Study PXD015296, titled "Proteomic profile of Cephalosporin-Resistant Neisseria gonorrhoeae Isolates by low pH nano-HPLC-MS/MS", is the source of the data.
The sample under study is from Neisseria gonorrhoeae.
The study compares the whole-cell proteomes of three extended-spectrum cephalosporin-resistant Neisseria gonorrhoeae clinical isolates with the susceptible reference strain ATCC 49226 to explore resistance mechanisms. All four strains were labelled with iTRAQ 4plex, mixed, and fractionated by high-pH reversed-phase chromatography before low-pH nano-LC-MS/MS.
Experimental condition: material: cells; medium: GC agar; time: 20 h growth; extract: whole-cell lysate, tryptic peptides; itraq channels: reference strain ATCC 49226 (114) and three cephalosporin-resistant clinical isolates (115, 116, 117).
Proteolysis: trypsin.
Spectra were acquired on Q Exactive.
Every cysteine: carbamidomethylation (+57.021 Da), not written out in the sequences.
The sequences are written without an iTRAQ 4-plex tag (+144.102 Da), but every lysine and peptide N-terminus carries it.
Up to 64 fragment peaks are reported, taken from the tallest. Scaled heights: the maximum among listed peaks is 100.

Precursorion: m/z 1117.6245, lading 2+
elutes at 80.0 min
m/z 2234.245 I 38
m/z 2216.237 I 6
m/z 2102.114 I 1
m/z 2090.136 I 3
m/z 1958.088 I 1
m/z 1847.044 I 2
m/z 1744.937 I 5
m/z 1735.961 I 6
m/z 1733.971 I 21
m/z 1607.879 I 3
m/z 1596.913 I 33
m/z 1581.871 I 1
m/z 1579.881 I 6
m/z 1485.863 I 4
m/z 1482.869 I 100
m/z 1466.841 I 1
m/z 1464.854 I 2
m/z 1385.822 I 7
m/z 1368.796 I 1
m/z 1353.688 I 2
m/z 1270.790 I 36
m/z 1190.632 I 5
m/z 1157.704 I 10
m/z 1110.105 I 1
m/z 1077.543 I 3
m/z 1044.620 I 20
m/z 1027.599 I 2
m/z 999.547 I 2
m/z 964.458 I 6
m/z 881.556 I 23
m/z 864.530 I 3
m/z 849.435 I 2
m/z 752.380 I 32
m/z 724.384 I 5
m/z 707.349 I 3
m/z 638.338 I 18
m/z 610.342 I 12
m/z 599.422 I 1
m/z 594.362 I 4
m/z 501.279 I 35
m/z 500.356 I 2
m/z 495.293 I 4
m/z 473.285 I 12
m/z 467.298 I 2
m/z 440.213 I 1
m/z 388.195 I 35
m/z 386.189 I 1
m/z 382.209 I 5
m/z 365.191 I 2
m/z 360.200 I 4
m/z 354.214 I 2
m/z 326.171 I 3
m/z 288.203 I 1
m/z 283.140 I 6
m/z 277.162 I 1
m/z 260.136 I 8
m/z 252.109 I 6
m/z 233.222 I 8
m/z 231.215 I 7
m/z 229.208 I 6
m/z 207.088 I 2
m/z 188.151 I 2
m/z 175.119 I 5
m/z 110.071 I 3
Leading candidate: DQIHNPDLIYPGQVLVLR
ID confidence: 0.99
Modified residues: only the fixed ones; Molecular formula: C99[13C]3H164N27[15N]O28; Precursor error: +0.2 ppm; Intensity explained: 89%; Bonds covered: 14 of 17; Neutral mass: 2233.234 Da; Residues the ladder does not order: P11-Q13, L15-V16
Peak identities: 110.071 = immonium H | 175.119 = y1 | 252.109 = int HN | 260.136 = b1 | 283.140 = int PGQ | 288.203 = y2 | 326.171 = int PDL | 360.200 = a2 | 365.191 = int IHN | 382.209 = int PGQV | 388.195 = b2 | 440.213 = int NPDL | 473.285 = a3 | 495.293 = int PGQVL | 500.356 = y4 | 501.279 = b3 | 594.362 = int PGQVLV | 599.422 = y5 | 610.342 = a4 | 638.338 = b4 | 724.384 = a5 | 752.380 = b5 | 849.435 = b6 | 864.530 = y8-NH3 | 881.556 = y8 | 964.458 = b7 | 1027.599 = y9-NH3 | 1044.620 = y9 | 1077.543 = b8 | 1157.704 = y10 | 1190.632 = b9 | 1270.790 = y11 | 1353.688 = b10 | 1368.796 = y12-NH3 | 1385.822 = y12 | 1464.854 = y13-H2O | 1482.869 = y13 | 1579.881 = y14-NH3 | 1596.913 = y14 | 1733.971 = y15 | 1847.044 = y16 | 1958.088 = y17-NH3 | 2234.245 = parent